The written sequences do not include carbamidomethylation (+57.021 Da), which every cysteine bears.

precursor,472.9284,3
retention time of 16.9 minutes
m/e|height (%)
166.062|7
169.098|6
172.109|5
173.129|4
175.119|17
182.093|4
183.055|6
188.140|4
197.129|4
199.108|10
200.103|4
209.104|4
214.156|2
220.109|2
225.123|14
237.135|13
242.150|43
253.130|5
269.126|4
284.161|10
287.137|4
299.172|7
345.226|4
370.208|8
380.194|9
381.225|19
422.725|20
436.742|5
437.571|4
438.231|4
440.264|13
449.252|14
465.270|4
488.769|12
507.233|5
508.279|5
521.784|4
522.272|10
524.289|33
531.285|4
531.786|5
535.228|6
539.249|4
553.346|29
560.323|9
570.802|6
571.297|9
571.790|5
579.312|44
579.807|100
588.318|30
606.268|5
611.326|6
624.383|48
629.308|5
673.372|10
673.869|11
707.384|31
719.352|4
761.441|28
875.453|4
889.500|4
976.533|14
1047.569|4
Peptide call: [+42.0106]-AKQASQHALRPAP
Estimated confidence: 80%
Competing matches: AK[+42.0106]QASQHALRPAP (confidence 20%)
The site of the modification is ambiguous.
Species: Homo sapiens | Neutral mass: 1415.763 Da
Marked peaks, assuming the first: 579.807 y11-NH3^2 | 624.383 y6 | 579.312 y11-H2O^2 | 242.150 b2 | 524.289 y10^2 | 588.318 y11^2 | 553.346 y5 | 761.441 y7 | 381.225 y7^2 | 225.123 b2-NH3 | 976.533 y9 | 440.264 y4 | 488.769 y9^2 | 284.161 y3 | 370.208 b3 | 169.098 y2-H2O | 436.742 y8-NH3^2 | 172.109 int. QA-CO | 287.137 int. QAS | 200.103 int. QA | 1047.569 y10 | 889.500 y8 | 209.104 int. HA | 269.126 int. QAS-H2O | 214.156 a2

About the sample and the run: The sample is from Homo sapiens. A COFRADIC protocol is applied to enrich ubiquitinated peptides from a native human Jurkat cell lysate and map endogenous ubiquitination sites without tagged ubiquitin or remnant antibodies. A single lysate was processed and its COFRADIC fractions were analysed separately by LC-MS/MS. Experimental condition: run type: fraction series; strain: Jurkat; material: cell lysate; extract: ubiquitinated peptides (COFRADIC enrichment); method: Q Exactive. The method of fragmentation was HCD.